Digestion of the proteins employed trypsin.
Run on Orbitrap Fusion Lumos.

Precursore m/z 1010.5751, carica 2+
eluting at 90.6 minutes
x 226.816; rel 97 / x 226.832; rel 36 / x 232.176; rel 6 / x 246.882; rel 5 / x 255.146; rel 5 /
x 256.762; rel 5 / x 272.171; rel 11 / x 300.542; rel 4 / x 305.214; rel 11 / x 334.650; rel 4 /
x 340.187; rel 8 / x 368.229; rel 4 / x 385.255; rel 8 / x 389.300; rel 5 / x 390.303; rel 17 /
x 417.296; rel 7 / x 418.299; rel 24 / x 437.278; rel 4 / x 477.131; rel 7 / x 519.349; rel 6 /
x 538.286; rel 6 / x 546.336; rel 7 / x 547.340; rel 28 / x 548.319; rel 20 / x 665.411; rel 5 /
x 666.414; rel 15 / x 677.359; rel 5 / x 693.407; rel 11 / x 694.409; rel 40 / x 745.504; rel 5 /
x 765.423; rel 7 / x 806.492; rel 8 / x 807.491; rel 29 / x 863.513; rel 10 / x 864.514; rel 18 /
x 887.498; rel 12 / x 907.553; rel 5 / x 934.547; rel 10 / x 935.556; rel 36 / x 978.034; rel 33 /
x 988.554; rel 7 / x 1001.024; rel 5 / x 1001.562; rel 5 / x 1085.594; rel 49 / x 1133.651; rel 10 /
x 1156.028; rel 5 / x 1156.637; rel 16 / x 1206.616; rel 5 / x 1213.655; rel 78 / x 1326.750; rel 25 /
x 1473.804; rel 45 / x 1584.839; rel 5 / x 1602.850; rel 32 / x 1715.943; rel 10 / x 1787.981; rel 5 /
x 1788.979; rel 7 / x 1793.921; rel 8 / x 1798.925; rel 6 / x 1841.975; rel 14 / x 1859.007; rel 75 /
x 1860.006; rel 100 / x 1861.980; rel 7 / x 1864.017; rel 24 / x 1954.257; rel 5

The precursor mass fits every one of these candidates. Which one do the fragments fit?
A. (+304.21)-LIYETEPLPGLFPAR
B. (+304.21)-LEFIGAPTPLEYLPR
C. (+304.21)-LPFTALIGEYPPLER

Result: B, (+304.21)-LEFIGAPTPLEYLPR. Counting the matched b and y ions gives 2 for A, 19 for B and 2 for C.

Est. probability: 99%
Peak assignments: 1213.655 y_11 | 1085.594 y_9 | 1473.804 y_13 | 694.409 b_3 | 935.556 b_6 | 1602.850 y_14 | 807.491 b_4 | 547.340 b_2 | 1326.750 y_12 | 418.299 b_1 | 548.319 y_4 | 864.514 b_5 | 390.303 a_1 | 1156.637 y_10 | 666.414 a_3 | 887.498 y_7 | 305.214 tag ion | 272.171 y_2 | 1133.651 b_8 | 340.187 int. PLE | 385.255 y_3 | 988.554 y_8 | 538.286 int. PTPLE | 519.349 a_2 | 677.359 y_5 | 255.146 y_2-NH3 | 1584.839 y_14-H2O | 1001.562 p-H2O++ | 907.553 a_6 | 368.229 y_3-NH3